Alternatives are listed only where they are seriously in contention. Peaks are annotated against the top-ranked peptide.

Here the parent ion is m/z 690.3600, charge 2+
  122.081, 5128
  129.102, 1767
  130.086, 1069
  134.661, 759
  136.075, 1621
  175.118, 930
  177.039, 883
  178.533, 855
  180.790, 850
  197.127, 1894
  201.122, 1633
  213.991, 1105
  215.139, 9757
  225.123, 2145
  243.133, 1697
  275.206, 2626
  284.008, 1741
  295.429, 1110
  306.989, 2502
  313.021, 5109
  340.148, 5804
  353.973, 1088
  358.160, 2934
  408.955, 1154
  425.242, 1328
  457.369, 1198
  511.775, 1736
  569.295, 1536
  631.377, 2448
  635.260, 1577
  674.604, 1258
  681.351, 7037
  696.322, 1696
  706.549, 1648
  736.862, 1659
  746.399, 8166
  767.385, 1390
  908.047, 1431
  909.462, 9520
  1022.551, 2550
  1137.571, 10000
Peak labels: 275.206 = y2, 631.377 = y5, 746.399 = y6, 909.462 = y7, 1022.551 = y8, 511.775 = y8^2, 1137.571 = y9, 569.295 = y9^2, 243.133 = b2, 358.160 = b3, 129.102 = y1-H2O, 130.086 = y1-NH3, 225.123 = b2-H2O, 340.148 = b3-H2O, 215.139 = a2, 681.351 = parent-H2O^2, 136.075 = imm Y
Assignment: ELDLYDN[Deamidated]QIKK
Posterior probability: 50%
Other possibilities: ELDLYDNQ[Deamidated]IKK (40%)
Source protein: Protein phosphatase 1 regulatory subunit 7 (PPP1R7, Q15435)
Residues: 124-134
Organism: Homo sapiens
Measured neutral mass: 1378.705 Da

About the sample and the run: Organism: Homo sapiens. Digestion enzyme: trypsin. The spectra were recorded with HCD fragmentation.